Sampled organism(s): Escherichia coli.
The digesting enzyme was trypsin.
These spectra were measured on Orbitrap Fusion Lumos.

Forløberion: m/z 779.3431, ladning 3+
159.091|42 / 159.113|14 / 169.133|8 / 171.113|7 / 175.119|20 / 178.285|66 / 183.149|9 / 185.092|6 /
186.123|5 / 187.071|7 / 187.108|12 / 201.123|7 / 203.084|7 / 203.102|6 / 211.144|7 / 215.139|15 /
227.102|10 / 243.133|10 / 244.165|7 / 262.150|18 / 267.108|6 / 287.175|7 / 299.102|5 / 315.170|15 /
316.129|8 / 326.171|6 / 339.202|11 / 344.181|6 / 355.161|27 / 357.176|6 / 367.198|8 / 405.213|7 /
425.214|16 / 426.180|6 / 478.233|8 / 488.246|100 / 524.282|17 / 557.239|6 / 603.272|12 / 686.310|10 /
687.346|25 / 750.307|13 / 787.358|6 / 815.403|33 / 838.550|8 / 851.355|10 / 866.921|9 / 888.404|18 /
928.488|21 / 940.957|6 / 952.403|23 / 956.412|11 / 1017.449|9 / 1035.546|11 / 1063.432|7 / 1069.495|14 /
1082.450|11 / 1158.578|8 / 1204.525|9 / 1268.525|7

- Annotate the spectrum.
  488.25 y4
159.09 W immonium
355.16 int. PEQ
952.40 y8
175.12 y1
262.15 y2
888.40 y8-CH4SO
1069.50 b10
750.31 y6
603.27 y5
956.41 b9
686.31 y6-CH4SO
851.36 y7
1017.45 y9-CH4SO
1063.43 y9-H2O
171.11 b2
426.18 y7 2+
787.36 y7-CH4SO
357.18 b4

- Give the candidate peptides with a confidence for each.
  GLGEMNPEQLWETTM[Oxidation]DPESR
How sure: confident, 99%
Other contenders: none